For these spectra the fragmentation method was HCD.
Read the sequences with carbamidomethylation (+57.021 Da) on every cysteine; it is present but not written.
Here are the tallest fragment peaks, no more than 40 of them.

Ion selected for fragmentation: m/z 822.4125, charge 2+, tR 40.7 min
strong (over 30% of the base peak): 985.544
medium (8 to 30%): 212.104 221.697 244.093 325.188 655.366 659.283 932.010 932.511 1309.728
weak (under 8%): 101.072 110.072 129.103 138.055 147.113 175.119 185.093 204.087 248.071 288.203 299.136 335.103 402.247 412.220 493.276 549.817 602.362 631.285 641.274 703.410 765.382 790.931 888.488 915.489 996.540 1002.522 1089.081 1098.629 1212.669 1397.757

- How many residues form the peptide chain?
  Number of residues: 15.

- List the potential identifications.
  SCSPNLPGQTTVQVR
Certainty: 0.99

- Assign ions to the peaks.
  y1 = 175.119, y3 = 402.247, y5 = 602.362, y6 = 703.410, y8 = 888.488, y9 = 985.544, y9 2+ = 493.276, y10 = 1098.629, y10 2+ = 549.817, y11 = 1212.669, y12 = 1309.728, y12 2+ = 655.366, b2 = 248.071, b3 = 335.103, b6 = 659.283, b6-H2O = 641.274, a6 = 631.285, internal-SP = 185.093, internal-PN = 212.104, internal-SPN = 299.136, internal-PNL = 325.188, internal-SPNL = 412.220, imm Q = 101.072

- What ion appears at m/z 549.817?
  It is y10 2+ at m/z 549.817: the last 10 residues (LPGQTTVQVR), charge 2+.

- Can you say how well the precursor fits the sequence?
  Taking 822.4121 as the calculated m/z, the error equals +0.5 ppm.

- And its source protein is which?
  RNA-binding E3 ubiquitin-protein ligase MEX3C (MEX3C, Q5U5Q3), residues 318 to 332.